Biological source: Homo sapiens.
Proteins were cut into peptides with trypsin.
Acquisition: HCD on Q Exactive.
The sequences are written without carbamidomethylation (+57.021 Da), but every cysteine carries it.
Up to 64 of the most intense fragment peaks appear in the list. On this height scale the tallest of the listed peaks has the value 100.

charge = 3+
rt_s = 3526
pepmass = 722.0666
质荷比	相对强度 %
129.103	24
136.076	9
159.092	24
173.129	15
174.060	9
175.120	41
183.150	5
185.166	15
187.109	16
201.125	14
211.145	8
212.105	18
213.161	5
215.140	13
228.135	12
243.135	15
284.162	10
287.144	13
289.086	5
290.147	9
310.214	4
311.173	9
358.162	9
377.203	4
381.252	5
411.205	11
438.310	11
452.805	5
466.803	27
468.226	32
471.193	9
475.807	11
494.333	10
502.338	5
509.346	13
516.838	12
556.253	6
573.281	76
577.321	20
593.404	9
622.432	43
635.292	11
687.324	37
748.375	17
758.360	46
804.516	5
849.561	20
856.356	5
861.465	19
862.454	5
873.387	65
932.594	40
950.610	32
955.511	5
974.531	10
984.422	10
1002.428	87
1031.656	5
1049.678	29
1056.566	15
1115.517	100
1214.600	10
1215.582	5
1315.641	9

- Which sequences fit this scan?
  KPLVALVQTVIEN(deam)ANPWDR - high

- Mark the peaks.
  {"159.092": "immonium W", "173.129": "internal-TV-CO", "175.120": "y1", "185.166": "internal-LV-CO", "201.125": "internal-TV", "211.145": "b4-NH3++", "212.105": "internal-NP", "213.161": "internal-LV", "215.140": "internal-IE-CO", "228.135": "internal-VQ", "243.135": "internal-IE", "287.144": "y4++", "290.147": "y2", "310.214": "internal-PLV", "358.162": "internal-IEN(deam)", "381.252": "internal-PLVA", "438.310": "b4", "466.803": "b9-H2O++", "475.807": "b9++", "494.333": "internal-PLVAL", "509.346": "b5", "556.253": "y4-NH3", "573.281": "y4", "593.404": "internal-PLVALV", "622.432": "b6", "687.324": "y5", "758.360": "y6", "849.561": "b8", "856.356": "y7-NH3", "873.387": "y7", "932.594": "b9-H2O", "950.610": "b9", "984.422": "y8-H2O", "1002.428": "y8", "1049.678": "b10", "1115.517": "y9", "1315.641": "y11"}